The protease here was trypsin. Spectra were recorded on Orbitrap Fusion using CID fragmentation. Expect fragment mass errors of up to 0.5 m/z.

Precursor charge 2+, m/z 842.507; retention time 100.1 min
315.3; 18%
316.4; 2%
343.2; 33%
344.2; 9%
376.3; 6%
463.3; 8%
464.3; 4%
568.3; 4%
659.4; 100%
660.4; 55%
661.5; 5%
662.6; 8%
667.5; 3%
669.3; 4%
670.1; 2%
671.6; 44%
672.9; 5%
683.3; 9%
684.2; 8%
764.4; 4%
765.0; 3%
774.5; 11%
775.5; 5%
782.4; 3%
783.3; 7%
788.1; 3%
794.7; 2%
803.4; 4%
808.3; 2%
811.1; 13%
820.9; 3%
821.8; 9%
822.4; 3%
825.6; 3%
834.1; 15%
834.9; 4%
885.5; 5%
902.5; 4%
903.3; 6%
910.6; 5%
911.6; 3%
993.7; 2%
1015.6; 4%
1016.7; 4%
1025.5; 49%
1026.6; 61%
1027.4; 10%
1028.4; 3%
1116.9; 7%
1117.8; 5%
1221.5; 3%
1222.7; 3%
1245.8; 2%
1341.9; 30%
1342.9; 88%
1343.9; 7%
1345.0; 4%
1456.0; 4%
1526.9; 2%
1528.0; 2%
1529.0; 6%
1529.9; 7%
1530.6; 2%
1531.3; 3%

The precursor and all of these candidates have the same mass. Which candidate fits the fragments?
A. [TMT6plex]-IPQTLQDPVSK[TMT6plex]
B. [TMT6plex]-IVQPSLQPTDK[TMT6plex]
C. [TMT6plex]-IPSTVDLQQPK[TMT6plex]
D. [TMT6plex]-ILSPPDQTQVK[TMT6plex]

Candidate A.

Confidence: 0.99
Annotated peaks: 376.3 y1; 463.3 y2; 659.4 y4; 774.5 y5; 902.5 y6; 1015.6 y7; 1341.9 y10; 671.6 y10^2; 343.2 b1; 568.3 b3; 669.3 b4; 782.4 b5; 910.6 b6; 1025.5 b7; 1221.5 b9; 885.5 y6-NH3; 315.3 a1; 660.4 y4 iso1; 775.5 y5 iso1; 911.6 b6 iso1; 1222.7 b9 iso1